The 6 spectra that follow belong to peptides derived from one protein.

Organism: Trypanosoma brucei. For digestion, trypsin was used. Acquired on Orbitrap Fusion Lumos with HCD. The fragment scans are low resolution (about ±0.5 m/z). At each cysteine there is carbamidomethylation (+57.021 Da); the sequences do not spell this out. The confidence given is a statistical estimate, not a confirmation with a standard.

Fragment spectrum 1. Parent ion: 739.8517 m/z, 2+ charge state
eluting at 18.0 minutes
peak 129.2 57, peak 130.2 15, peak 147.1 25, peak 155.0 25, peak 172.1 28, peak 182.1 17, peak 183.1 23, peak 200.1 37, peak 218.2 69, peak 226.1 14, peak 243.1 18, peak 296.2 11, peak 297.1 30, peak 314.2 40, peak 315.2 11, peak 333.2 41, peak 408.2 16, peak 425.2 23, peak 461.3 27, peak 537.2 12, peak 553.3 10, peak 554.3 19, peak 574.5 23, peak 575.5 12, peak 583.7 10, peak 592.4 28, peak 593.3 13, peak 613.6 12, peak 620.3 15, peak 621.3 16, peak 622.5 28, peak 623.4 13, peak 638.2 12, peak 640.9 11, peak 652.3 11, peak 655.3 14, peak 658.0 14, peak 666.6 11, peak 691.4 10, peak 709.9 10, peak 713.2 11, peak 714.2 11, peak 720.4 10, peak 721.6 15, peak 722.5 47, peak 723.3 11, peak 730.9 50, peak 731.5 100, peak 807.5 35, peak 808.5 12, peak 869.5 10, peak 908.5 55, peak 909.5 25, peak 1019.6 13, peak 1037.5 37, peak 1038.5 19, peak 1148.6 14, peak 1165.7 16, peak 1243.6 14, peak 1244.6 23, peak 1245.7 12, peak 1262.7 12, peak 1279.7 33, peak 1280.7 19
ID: QANQETSQMKDAK (confidence 99%)
Ion assignments:
147.1  y1
218.2  y2
333.2  y3
461.3  y4
592.4  y5
720.4  y6
807.5  y7
908.5  y8
1037.5  y9
1165.7  y10
1279.7  y11
200.1  b2
314.2  b3
129.2  y1-H2O
182.1  b2-H2O
183.1  b2-NH3
296.2  b3-H2O
297.1  b3-NH3
425.2  b4-NH3
553.3  b5-H2O
554.3  b5-NH3
655.3  b6-NH3
869.5  b8-H2O
1243.6  b11-H2O
1244.6  b11-NH3
172.1  a2
730.9  precursor-H2O^2
593.3  y5 isotope
808.5  y7 isotope
909.5  y8 isotope
1038.5  y9 isotope
1245.7  b11-NH3 isotope
1280.7  y11 isotope

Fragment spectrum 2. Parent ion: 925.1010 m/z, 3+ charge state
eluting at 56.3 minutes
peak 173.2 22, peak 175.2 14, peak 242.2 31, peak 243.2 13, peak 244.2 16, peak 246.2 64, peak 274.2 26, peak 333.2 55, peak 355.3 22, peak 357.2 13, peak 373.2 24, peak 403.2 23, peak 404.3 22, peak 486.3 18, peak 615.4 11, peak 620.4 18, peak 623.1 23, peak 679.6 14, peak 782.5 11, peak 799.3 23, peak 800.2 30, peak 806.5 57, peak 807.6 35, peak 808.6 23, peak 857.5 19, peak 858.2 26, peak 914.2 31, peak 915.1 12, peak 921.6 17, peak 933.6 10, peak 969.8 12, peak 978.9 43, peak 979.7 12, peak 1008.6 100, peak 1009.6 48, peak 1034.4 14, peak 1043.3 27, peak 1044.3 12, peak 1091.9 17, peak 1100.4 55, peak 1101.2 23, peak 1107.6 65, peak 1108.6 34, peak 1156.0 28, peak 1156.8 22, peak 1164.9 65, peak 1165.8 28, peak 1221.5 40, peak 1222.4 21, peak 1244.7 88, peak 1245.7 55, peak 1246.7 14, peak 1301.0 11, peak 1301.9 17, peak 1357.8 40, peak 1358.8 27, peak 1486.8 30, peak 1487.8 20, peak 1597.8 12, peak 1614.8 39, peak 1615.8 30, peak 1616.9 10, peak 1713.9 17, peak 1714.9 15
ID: TACLENEELVQELHVSDWSETQR (confidence 99%)
Ion assignments:
175.2  y1
404.3  y3
620.4  y5
806.5  y6
921.6  y7
1008.6  y8
1107.6  y9
1244.7  y10
623.1  y10^2
1357.8  y11
679.6  y11^2
1486.8  y12
1614.8  y13
1713.9  y14
857.5  y14^2
914.2  y15^2
978.9  y16^2
1043.3  y17^2
1100.4  y18^2
1164.9  y19^2
1221.5  y20^2
173.2  b2
333.2  b3
1597.8  y13-NH3
969.8  y16-H2O^2
1034.4  y17-H2O^2
807.6  y6 isotope
1009.6  y8 isotope
1108.6  y9 isotope
1245.7  y10 isotope
1358.8  y11 isotope
1487.8  y12 isotope
1615.8  y13 isotope
1714.9  y14 isotope

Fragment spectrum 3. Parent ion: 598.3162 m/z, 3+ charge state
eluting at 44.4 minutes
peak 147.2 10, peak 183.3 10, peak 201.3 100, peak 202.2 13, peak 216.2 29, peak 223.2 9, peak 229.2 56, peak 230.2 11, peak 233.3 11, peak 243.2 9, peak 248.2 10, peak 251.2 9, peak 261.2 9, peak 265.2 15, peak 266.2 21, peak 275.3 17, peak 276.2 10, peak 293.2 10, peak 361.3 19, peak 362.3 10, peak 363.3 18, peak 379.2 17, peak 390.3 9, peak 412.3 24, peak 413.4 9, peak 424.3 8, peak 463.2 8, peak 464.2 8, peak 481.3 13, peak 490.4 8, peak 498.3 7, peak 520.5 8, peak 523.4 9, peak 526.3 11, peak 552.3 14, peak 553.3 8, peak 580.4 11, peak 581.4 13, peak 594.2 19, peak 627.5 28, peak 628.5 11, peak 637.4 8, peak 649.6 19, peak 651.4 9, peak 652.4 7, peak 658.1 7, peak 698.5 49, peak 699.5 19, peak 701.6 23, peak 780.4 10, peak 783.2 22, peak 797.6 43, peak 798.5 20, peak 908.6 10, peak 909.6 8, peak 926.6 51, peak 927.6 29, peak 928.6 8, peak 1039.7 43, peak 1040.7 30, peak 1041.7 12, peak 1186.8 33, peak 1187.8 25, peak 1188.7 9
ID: VEYSQFLEVASQHKK (confidence 99%)
Ion assignments:
147.2  y1
275.3  y2
412.3  y3
627.5  y5
698.5  y6
797.6  y7
926.6  y8
1039.7  y9
520.5  y9^2
1186.8  y10
594.2  y10^2
658.1  y11^2
701.6  y12^2
783.2  y13^2
229.2  b2
523.4  y4-NH3
908.6  y8-H2O
201.3  a2
413.4  y3 isotope
628.5  y5 isotope
699.5  y6 isotope
798.5  y7 isotope
927.6  y8 isotope
1040.7  y9 isotope
1187.8  y10 isotope

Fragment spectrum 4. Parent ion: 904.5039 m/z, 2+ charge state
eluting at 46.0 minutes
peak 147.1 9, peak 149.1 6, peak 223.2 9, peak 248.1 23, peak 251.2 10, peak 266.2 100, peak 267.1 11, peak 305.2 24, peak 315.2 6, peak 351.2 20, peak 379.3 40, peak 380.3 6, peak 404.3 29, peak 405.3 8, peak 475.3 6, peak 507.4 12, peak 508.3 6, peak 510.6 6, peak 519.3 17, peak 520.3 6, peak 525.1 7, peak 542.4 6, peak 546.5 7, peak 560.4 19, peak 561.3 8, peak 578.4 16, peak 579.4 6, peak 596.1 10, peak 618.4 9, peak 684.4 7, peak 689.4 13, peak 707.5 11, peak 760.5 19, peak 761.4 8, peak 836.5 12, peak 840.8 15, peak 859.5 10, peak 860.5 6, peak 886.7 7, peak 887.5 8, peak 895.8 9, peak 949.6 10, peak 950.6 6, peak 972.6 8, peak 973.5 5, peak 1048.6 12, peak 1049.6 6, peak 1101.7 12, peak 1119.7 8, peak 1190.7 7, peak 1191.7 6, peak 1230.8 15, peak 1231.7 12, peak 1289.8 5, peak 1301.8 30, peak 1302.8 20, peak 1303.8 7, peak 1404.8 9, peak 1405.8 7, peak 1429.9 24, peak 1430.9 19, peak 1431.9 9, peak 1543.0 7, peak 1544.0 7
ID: GAHLKAEELVAAVDVGTK (confidence 99%)
Ion assignments:
147.1  y1
305.2  y3
404.3  y4
519.3  y5
618.4  y6
760.5  y8
859.5  y9
972.6  y10
1101.7  y11
1230.8  y12
1301.8  y13
1429.9  y14
840.8  y16^2
266.2  b3
379.3  b4
507.4  b5
578.4  b6
707.5  b7
836.5  b8
949.6  b9
475.3  b9^2
1048.6  b10
1119.7  b11
1190.7  b12
596.1  b12^2
1289.8  b13
1404.8  b14
542.4  y11-H2O^2
560.4  b6-H2O
351.2  a4
248.1  b3-H2O or y2
689.4  y7 or b7-H2O
895.8  precursor-H2O^2
380.3  b4 isotope
405.3  y4 isotope
520.3  y5 isotope
579.4  b6 isotope
761.4  y8 isotope
860.5  y9 isotope
950.6  b9 isotope
973.5  y10 isotope
1049.6  b10 isotope
1191.7  b12 isotope
1231.7  y12 isotope
1302.8  y13 isotope
1405.8  b14 isotope
1430.9  y14 isotope

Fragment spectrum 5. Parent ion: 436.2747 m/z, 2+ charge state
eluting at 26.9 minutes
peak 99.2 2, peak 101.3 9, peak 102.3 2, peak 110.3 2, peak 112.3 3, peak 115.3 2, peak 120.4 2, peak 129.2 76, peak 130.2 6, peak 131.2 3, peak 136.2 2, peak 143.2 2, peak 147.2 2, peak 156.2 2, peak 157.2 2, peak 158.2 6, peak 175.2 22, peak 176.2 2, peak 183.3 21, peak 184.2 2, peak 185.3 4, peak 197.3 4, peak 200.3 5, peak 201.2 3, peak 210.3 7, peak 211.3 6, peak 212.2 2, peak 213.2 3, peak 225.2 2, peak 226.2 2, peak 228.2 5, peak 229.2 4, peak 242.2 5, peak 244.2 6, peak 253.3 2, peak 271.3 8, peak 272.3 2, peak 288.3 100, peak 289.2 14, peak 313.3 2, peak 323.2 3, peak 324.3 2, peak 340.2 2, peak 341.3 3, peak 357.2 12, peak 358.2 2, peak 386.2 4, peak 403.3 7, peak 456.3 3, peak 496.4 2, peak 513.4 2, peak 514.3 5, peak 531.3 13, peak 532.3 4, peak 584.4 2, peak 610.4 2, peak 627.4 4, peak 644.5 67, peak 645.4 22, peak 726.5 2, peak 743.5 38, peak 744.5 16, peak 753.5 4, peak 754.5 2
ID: KVLQDLR (confidence 99%)
Ion assignments:
175.2  y1
288.3  y2
403.3  y3
531.3  y4
644.5  y5
743.5  y6
228.2  b2
341.3  b3
584.4  b5
158.2  y1-NH3
271.3  y2-NH3
386.2  y3-NH3
514.3  y4-NH3
627.4  y5-NH3
210.3  b2-H2O
101.3  a1
200.3  a2
313.3  a3
532.3  y4 isotope
645.4  y5 isotope
744.5  y6 isotope

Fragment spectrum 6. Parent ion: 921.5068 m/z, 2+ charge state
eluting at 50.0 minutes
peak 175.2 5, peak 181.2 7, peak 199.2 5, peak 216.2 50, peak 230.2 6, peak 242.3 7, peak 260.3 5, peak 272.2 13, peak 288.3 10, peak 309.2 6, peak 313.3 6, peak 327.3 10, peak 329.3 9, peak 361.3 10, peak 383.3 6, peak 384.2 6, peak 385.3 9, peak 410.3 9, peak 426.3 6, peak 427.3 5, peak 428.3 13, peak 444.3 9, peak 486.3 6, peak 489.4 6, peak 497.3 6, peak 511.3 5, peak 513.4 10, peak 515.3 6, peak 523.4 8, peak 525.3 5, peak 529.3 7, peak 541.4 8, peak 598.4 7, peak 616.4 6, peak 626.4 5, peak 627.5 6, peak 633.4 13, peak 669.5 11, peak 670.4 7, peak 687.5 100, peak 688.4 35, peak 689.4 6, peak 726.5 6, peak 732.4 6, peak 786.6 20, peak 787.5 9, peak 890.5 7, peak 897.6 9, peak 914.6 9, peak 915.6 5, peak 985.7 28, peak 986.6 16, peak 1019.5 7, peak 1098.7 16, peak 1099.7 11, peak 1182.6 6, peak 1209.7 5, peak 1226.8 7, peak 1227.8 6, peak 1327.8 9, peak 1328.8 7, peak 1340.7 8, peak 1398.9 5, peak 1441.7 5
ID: SQLDATQLAQVPTQTLK (confidence 99%)
Ion assignments:
260.3  y2
361.3  y3
489.4  y4
687.5  y6
786.6  y7
914.6  y8
985.7  y9
1098.7  y10
1226.8  y11
1327.8  y12
1398.9  y13
216.2  b2
329.3  b3
444.3  b4
515.3  b5
616.4  b6
242.3  y2-H2O
669.5  y6-H2O
897.6  y8-NH3
1209.7  y11-NH3
199.2  b2-NH3
426.3  b4-H2O
497.3  b5-H2O
598.4  b6-H2O
726.5  b7-H2O
688.4  y6 isotope
787.5  y7 isotope
915.6  y8 isotope
986.6  y9 isotope
1099.7  y10 isotope
1227.8  y11 isotope
1328.8  y12 isotope

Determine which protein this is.
73 kDa paraflagellar rod protein (PFRC, Q26789).

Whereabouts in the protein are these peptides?
TACLENEELVQELHVSDWSETQR (25-47), GAHLKAEELVAAVDVGTK (52-69), KVLQDLR (111-117), SQLDATQLAQVPTQTLK (149-165), QANQETSQMKDAK (257-269), VEYSQFLEVASQHKK (359-373).

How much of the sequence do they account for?
93 of 595 amino acid residues (16%).